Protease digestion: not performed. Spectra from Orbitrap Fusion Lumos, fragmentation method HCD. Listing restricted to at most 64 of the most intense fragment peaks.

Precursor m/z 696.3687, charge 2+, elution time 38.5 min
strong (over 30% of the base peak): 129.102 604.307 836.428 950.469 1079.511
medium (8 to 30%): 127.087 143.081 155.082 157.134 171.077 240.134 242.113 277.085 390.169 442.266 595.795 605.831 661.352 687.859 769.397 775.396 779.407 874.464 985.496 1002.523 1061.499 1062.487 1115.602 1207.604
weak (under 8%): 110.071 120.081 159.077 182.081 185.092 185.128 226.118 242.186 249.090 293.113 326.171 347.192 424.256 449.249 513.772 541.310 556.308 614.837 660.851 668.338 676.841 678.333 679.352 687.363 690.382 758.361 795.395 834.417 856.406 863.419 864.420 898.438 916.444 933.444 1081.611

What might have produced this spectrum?
  ALKENGGARLAEY - 99%

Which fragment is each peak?
a_2	157.134
y_1	182.081
b_2	185.128
int(LK)	242.186
y_2-H2O	293.113
b_4-H2O	424.256
b_4	442.266
b_9++	449.249
b_11++	541.310
b_5	556.308
y_11-NH3++	595.795
y_11++	604.307
b_12++	605.831
y_12++	660.851
precursor-H2O++	687.363
precursor-NH3++	687.859
y_7	779.407
y_8	836.428
y_9-NH3	933.444
y_9	950.469
y_10-H2O	1061.499
y_10-NH3	1062.487
y_10	1079.511
b_11	1081.611
y_11	1207.604

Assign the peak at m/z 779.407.
Assignment for m/z 779.407: y_7, i.e. the last 7 residues (GARLAEY), charge 1+.